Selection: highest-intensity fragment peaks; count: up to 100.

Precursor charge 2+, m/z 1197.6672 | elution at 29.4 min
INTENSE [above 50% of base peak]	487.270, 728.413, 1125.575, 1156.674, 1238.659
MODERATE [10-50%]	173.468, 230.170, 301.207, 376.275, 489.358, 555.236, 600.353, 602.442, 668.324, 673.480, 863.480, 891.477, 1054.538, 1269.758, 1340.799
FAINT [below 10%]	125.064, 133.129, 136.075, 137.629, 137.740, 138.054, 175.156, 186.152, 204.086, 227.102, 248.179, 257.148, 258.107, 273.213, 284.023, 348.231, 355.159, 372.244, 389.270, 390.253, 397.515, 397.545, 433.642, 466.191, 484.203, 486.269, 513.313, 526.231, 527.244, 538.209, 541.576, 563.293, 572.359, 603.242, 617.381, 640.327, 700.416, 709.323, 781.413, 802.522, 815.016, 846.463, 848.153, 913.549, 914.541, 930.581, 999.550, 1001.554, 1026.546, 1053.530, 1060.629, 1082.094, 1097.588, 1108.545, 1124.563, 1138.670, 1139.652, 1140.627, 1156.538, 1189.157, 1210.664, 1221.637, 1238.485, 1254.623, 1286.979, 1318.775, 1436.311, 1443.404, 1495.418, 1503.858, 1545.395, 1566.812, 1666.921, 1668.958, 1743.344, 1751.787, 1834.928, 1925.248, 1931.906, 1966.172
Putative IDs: {"[TMT6plex]-AADLQYYAIPEQEAIIK[TMT6plex]": "99%"}
PTMs: a TMT 6/10/11-plex tag on the N-terminus and a TMT 6/10/11-plex tag on K17
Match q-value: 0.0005
Protein match: Putative heat shock protein (CTHT_0022720, G0S4G4)
Residues: 516-532
Measured neutral mass: 2393.320 Da
Stretches of unproven order: P10-E11
Marked peaks: 376.275 is y1, 489.358 is y2, 602.442 is y3, 673.480 is y4, 802.522 is y5, 930.581 is y6, 1156.674 is y8, 1269.758 is y9, 1340.799 is y10, 1503.858 is y11, 1666.921 is y12, 301.207 is b1, 372.244 is b2, 487.270 is b3, 600.353 is b4, 728.413 is b5, 891.477 is b6, 1054.538 is b7, 1125.575 is b8, 1238.659 is b9, 913.549 is y6-17, 1138.670 is y8-18, 1139.652 is y8-17, 1108.545 is b8-17, 1221.637 is b9-17, 273.213 is a1, 572.359 is a4, 700.416 is a5, 863.480 is a6, 1026.546 is a7, 1210.664 is a9, 1189.157 is p-17^2+, 227.102 is PE internal, 258.107 is EQ internal, 355.159 is PEQ internal, 484.203 is PEQE internal, 526.231 is QYYA internal, 555.236 is PEQEA internal, 668.324 is PEQEAI internal, 136.075 is immonium Y, 230.170 is tag ion

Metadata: Organism of origin: Thermochaetoides thermophila. Sample details: strain: CGMCC 3.17990; material: mycelium; medium: CCM medium; time: 3 days growth; temperature: 30, 50 and 55 °C mixed in one TMT set; fraction: 16. Protein cleavage by trypsin. Instrument: Q Exactive Plus, HCD.